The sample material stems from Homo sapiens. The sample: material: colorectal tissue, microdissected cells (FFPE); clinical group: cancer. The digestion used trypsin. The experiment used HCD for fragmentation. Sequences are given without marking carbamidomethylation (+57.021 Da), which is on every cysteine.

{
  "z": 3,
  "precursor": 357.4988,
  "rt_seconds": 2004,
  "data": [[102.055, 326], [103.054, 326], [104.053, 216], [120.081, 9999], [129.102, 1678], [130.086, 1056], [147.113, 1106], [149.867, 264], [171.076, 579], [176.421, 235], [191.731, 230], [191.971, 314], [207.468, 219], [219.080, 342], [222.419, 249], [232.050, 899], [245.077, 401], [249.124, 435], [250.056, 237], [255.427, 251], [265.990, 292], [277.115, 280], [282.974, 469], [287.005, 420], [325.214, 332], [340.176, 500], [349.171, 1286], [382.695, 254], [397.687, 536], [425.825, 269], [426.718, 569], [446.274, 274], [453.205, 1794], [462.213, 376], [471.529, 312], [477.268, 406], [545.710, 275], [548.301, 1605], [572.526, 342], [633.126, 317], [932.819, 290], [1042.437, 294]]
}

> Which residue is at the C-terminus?
Lysine, written K.

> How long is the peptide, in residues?
Number of residues: 9.

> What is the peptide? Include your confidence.
FEDMAKSDK
How sure: 99%

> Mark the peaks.
102.055 = immonium E, 104.053 = immonium M, 120.081 = immonium F, 129.102 = y1-18, 130.086 = y1-17, 147.113 = y1, 245.077 = internal ED, 249.124 = a2, 277.115 = b2, 340.176 = y6^2, 349.171 = y3, 397.687 = y7^2, 453.205 = y8-18^2, 462.213 = y8^2, 477.268 = y4, 548.301 = y5

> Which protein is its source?
High mobility group protein B2 (HMGB2, P26583), residues 60 to 68.

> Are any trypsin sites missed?
1, namely after K6.

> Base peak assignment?
m/z 120.081 is due to immonium F, that is, the immonium ion of phenylalanine.